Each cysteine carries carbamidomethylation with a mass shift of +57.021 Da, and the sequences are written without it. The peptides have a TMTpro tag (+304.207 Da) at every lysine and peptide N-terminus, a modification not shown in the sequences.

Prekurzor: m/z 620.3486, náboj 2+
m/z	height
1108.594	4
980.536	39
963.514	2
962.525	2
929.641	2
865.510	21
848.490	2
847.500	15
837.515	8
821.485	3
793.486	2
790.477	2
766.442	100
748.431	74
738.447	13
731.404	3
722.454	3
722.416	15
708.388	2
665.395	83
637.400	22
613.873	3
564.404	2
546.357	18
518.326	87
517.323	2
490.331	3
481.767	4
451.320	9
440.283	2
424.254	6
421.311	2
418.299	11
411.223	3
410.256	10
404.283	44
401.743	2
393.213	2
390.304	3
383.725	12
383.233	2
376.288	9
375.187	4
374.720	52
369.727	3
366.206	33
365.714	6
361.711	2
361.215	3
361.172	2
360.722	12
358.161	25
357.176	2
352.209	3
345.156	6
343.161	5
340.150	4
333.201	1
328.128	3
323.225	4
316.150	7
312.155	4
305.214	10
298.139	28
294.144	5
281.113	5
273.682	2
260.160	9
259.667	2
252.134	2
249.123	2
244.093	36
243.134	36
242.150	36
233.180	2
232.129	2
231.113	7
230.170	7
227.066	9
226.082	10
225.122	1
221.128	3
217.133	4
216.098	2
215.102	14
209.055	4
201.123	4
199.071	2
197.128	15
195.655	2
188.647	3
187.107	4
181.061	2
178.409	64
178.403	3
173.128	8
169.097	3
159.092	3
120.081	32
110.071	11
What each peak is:
- y(2), 260.160
- y(3), 375.187
- b(1), 404.283
- b(2), 518.326
- b(3), 665.395
- b(4), 766.442
- b(5), 865.510
- b(6), 980.536
- b(7), 1108.594
- y(2)-H2O, 242.150
- y(2)-NH3, 243.134
- y(3)-H2O, 357.176
- y(3)-NH3, 358.161
- b(4)-H2O, 748.431
- b(5)-H2O, 847.500
- b(5)-NH3, 848.490
- b(6)-H2O, 962.525
- b(6)-NH3, 963.514
- a(1), 376.288
- a(2), 490.331
- a(3), 637.400
- a(4), 738.447
- a(5), 837.515
- internal-TV-CO, 173.128
- internal-VD-CO, 187.107
- internal-TV, 201.123
- internal-VD, 215.102
- internal-DQ-CO, 216.098
- internal-FT-CO, 221.128
- internal-FT-H2O, 231.113
- internal-DQ, 244.093
- internal-FT, 249.123
- internal-TVD-H2O, 298.139
- internal-TVD, 316.150
- internal-VDQ, 343.161
- immonium F, 120.081
- intact tag, 305.214
Call: VNFTVDQI (prob. 99%)
Mods: only the fixed ones
Chemical formula: C50[13C]7H91N11[15N]2O17
Explained intensity: 65%
Backbone bonds with an ion: 7 of 7
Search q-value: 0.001
Protein match: Elongation factor 2 (EEF2, P13639)
Organism: Homo sapiens
Precursor neutral mass: 1238.683 Da

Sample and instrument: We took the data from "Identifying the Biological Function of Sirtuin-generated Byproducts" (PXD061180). Sample source (organism): Homo sapiens. Sample conditions: strain: HCT116; material: cell lysate; extract: soluble fraction after 48-58 °C heat gradient; multiplexed treatments: water control, O-acetyl-ADP-ribose, ADP-ribose, nicotinamide, NAD, AMP (1 mM each). The proteins were cleaved with trypsin. Instrument and fragmentation method: Orbitrap Fusion Lumos, HCD.